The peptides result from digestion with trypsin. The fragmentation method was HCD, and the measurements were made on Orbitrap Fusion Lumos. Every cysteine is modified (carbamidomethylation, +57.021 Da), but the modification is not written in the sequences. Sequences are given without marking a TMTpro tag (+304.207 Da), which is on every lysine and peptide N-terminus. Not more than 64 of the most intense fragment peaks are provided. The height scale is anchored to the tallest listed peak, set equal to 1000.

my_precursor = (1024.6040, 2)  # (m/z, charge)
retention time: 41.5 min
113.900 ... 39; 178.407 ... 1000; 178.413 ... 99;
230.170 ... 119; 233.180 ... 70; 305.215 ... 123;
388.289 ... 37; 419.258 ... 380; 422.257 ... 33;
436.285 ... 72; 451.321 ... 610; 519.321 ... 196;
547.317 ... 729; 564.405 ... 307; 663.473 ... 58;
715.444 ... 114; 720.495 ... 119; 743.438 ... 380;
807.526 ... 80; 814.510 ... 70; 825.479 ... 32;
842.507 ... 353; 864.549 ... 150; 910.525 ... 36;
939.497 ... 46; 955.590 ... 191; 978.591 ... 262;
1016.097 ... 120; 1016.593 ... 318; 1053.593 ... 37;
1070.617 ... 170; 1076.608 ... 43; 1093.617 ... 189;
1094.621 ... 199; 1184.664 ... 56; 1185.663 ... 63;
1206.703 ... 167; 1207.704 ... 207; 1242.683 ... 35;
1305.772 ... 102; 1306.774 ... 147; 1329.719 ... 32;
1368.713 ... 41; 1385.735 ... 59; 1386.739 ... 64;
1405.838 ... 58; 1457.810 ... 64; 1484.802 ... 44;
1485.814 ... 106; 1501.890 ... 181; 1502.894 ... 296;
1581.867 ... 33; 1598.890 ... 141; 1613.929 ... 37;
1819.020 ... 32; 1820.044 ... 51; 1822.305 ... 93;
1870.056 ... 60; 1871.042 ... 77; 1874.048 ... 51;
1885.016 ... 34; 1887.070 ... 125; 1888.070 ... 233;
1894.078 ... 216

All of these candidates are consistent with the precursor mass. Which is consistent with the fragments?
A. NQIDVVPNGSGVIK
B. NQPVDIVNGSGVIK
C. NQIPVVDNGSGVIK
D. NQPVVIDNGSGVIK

D; NQPVVIDNGSGVIK.

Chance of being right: 0.99
Fragment assignments:
* 305.22 = cleaved tag
* 419.26 = b1
* 451.32 = y1
* 519.32 = a2
* 547.32 = b2
* 564.41 = y2
* 663.47 = y3
* 715.44 = a4
* 720.50 = y4
* 743.44 = b4
* 807.53 = y5
* 814.51 = a5
* 825.48 = b5-NH3
* 842.51 = b5
* 864.55 = y6
* 955.59 = b6
* 978.59 = y7
* 1016.10 = precursor-NH3^2+
* 1053.59 = b7-NH3
* 1070.62 = b7
* 1093.62 = y8
* 1094.62 = y8 isotope
* 1184.66 = b8
* 1185.66 = b8 isotope
* 1206.70 = y9
* 1207.70 = y9 isotope
* 1305.77 = y10
* 1306.77 = y10 isotope
* 1368.71 = b11-NH3
* 1385.74 = b11
* 1386.74 = b11 isotope
* 1484.80 = b12
* 1501.89 = y12
* 1502.89 = y12 isotope